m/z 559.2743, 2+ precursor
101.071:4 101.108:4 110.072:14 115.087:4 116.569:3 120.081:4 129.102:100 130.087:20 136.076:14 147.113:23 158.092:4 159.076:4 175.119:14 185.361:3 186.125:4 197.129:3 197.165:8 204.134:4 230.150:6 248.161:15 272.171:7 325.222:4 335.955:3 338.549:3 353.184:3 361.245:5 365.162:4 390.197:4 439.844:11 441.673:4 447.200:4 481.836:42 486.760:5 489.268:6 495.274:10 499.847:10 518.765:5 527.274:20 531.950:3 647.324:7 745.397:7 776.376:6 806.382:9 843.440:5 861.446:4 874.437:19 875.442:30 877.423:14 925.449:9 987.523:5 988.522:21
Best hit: KGM(+15.99)NM(+15.99)YLTK
Chance of being right: 0.99
Elemental formula: C47H80N12O15S2
Calculated mass: 1116.5308 Da
Mass error: +2.9 ppm
Bond coverage: 5 of 8
Precursor neutral mass: 1116.534 Da
Order not shown by the fragments: K1-G2, M3-N4, M5-Y6
Fragment assignments: 101.108 -> a1, 129.102 -> y1-H2O, 130.087 -> y1-NH3, 136.076 -> imm(Y), 147.113 -> y1, 186.125 -> b2, 230.150 -> y2-H2O, 248.161 -> y2, 361.245 -> y3, 447.200 -> b4, 527.274 -> parent-CH4SO 2+, 806.382 -> b7-CH4SO, 925.449 -> y8-CH4SO

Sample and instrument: The origin of the sample is Homo sapiens. Peptides were generated by digestion with trypsin. Peptides were fragmented with HCD and the spectra were recorded on Q Exactive Plus.